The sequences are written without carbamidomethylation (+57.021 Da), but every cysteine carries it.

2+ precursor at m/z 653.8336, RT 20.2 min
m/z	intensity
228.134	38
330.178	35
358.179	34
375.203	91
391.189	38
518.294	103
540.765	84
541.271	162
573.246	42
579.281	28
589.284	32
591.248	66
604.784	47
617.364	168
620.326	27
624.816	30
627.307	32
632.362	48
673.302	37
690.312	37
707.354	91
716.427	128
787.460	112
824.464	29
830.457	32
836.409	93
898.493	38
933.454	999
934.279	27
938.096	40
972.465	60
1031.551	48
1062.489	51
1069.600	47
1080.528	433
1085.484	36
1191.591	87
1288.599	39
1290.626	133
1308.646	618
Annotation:
518.294 y5
617.364 y6 +V
716.427 y7 +V
787.460 y8 +A
591.248 b5
690.312 b6 +V
898.493 y9-NH3
Sequence: EFDQAVVGTVNK (fairly high)
PTMs: none
Elemental formula: C57H91N15O20
Mass error: -2.9 ppm
Share of listed intensity explained: 15%
Bond coverage: 4 of 11
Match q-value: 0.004
Neutral mass: 1305.653 Da

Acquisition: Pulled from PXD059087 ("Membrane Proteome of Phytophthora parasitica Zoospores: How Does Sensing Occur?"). The analysed material came from Phytophthora nicotianae. Conditions of this sample: material: zoospore cell body membrane fraction; time: zoospore stage; medium: V8 liquid medium, then 2% water agar for 7 days, zoospores released in water; extract: membrane-enriched (Mem-PER), SDS-PAGE gel band in-gel tryptic digest. Digestion: trypsin. Measured on timsTOF Pro.